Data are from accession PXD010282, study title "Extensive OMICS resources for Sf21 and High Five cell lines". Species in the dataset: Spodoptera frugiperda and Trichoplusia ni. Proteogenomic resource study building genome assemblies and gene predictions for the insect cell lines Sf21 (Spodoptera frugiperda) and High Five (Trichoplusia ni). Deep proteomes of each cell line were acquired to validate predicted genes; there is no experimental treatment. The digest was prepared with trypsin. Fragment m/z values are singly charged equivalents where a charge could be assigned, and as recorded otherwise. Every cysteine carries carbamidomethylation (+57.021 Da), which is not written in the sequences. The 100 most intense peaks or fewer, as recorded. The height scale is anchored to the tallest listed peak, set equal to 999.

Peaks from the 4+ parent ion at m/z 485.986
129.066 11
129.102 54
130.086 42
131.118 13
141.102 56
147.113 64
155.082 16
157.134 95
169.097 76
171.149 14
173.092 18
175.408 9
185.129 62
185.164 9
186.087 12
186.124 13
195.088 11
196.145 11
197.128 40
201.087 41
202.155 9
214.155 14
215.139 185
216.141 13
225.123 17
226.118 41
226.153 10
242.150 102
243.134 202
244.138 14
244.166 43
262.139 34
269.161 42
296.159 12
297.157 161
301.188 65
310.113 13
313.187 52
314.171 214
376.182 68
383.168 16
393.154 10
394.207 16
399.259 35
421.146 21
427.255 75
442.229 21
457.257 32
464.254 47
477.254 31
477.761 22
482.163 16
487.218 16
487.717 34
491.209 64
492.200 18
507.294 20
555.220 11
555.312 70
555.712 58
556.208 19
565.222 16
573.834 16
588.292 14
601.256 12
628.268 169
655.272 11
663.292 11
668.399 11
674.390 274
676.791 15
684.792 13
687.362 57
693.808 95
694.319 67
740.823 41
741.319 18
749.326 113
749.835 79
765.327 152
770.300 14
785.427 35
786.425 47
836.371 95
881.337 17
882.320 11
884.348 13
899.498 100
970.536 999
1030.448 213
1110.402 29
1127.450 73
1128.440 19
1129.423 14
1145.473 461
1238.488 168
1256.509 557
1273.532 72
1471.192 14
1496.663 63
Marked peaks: 129.102 y1-H2O | 130.086 y1-NH3 | 147.113 y1 | 157.134 internal-AL-CO | 173.092 internal-EA-CO | 185.129 internal-AL | 195.088 internal-GH | 201.087 internal-EA | 214.155 internal-LQ-CO | 215.139 a2 | 216.141 a2 isotope | 225.123 b2-H2O | 242.150 internal-LQ | 243.134 b2 | 244.138 b2 isotope | 262.139 y2 | 296.159 b3-H2O | 310.113 internal-N[+0.9840]GH | 313.187 internal-ALQ | 314.171 b3 | 376.182 y3 | 383.168 y6^2+ | 399.259 a4 | 427.255 b4 | 442.229 internal-EALQ | 482.163 internal-HDND | 491.209 y4 | 555.312 b5 | 628.268 y5 | 668.399 b6 | 693.808 y12^2+ | 749.326 y13-NH3^2+ | 749.835 y13-NH3^2+ isotope | 765.327 y6 | 836.371 y7 | 1030.448 y9 | 1145.473 y10 | 1256.509 y11-NH3 | 1273.532 y11 | 1496.663 y13-H2O
Potential peptides:
* LEALQIQN[+0.9840]GHAHHDNDK (very high)
Chemical formula: C81H125N27O29; Calculated mass: 1939.9137 Da; From protein: Uncharacterized abhydrolase domain-containing protein DDB_G0269086-like (LOC113499605, A0A7E5W617); Residues: 421-437; Organism: Trichoplusia ni; Order not fixed by the main ion series: L1-E2, G9-H10